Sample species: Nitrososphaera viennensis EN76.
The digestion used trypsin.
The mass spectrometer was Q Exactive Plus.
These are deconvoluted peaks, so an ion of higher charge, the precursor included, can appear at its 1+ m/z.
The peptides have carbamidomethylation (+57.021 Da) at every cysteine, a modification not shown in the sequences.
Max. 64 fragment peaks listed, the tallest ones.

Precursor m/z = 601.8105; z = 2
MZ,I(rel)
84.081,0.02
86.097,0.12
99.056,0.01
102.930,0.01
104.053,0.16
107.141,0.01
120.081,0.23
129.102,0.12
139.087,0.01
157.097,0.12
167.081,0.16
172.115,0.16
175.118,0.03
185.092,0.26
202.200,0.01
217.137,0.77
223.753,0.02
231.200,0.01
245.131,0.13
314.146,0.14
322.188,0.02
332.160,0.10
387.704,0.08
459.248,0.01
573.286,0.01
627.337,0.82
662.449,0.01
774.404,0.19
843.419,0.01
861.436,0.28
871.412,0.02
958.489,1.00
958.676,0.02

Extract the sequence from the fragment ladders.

Charge 2+ and m/z 601.8105 put the neutral mass of the precursor at 1201.606 Da.

y ladder, starting at 19.018 for water plus a proton, read from the C-terminus:
y1 175.118: +156.100 = R
y2 322.188: +147.070 = F
y3 459.248: +137.060 = H
y5 627.337: +168.089 = possibly A + P (order not shown)
y6 774.404: +147.067 = F
y7 861.436: +87.032 = S
y8 958.489: +97.053 = P
Final y -> MH+: 244.12 = possibly F + P, or L/I + M (order not shown)

Combined: [244.12]PSF[168.089]HFR. These steps give only the mass of each gap.

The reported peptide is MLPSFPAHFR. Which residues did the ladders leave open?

ML weighs 244.125, for the gap of 244.12.
PA weighs 168.090, for the gap of 168.089.
Calculated mass 1201.607 Da; observed 1201.606 Da.

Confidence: almost certain
Fragment matches: 86.097 = L/I immonium, 104.053 = M immonium, 120.081 = F immonium, 157.097 = int(PS-CO), 167.081 = int(PS-H2O), 175.118 = y1, 185.092 = int(PS), 217.137 = a2, 245.131 = b2, 322.188 = y2, 332.160 = int(PSF), 387.704 = y6++, 459.248 = y3, 627.337 = y5, 774.404 = y6, 843.419 = y7-H2O, 861.436 = y7, 958.489 = y8